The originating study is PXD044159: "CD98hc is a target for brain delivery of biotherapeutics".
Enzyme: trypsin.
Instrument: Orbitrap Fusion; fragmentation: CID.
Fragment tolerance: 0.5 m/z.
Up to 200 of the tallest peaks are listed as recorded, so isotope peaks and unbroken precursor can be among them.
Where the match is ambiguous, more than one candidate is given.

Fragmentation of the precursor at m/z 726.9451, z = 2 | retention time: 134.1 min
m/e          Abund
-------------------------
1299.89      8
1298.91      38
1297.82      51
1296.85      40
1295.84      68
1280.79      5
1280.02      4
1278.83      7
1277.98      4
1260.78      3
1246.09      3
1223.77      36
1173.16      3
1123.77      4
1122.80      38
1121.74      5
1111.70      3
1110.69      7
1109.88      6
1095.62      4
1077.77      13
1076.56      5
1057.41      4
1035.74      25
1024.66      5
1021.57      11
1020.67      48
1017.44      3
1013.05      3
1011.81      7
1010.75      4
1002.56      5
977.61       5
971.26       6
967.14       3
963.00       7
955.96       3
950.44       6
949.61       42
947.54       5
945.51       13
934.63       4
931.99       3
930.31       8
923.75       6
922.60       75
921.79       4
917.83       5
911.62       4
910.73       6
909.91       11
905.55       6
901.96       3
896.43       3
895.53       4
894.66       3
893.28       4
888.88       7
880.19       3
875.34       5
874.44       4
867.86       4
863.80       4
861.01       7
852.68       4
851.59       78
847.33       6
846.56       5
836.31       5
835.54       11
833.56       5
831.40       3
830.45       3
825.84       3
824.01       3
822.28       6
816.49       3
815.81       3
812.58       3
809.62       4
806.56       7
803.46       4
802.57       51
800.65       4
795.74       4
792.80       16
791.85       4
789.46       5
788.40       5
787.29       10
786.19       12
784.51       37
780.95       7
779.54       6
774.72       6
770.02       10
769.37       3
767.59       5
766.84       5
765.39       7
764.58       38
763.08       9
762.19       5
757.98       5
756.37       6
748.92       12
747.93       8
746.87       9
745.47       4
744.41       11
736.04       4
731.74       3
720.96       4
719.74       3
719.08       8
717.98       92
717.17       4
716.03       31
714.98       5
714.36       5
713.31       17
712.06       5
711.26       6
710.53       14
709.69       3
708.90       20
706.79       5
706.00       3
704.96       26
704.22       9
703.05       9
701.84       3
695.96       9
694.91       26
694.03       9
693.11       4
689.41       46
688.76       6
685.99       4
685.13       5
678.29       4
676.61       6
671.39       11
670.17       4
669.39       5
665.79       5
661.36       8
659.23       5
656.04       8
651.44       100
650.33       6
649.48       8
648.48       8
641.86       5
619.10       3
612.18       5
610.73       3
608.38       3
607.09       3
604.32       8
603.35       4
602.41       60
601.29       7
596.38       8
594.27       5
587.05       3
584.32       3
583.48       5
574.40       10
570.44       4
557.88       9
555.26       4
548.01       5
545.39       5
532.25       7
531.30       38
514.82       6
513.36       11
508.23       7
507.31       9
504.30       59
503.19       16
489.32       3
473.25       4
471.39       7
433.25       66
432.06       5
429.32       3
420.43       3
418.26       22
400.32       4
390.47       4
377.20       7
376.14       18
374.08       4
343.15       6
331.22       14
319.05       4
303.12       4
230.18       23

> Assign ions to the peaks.
433.25 = y2, 504.30 = y3, 651.44 = y4, 764.58 = y5, 851.59 = y6, 922.60 = y7, 1035.74 = y8, 1122.80 = y9, 331.22 = b1, 418.26 = b2, 531.30 = b3, 602.41 = b4, 689.41 = b5, 802.57 = b6, 949.61 = b7, 1020.67 = b8, 1077.77 = b9, 833.56 = y6-H2O, 400.32 = b2-H2O, 513.36 = b3-H2O, 671.39 = b5-H2O, 784.51 = b6-H2O, 574.40 = a4, 717.98 = prec-H2O^2, 532.25 = b3 13C, 603.35 = b4 13C, 765.39 = y5 13C, 803.46 = b6 13C, 852.68 = y6 13C, 923.75 = y7 13C, 950.44 = b7 13C, 1021.57 = b8 13C, 1123.77 = y9 13C

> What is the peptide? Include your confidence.
* (tmt)-TSLASLFAGK(tmt) (prob. 0.99)

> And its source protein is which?
GTP-binding protein REM 1 (REM1, O75628), residues 94 to 103.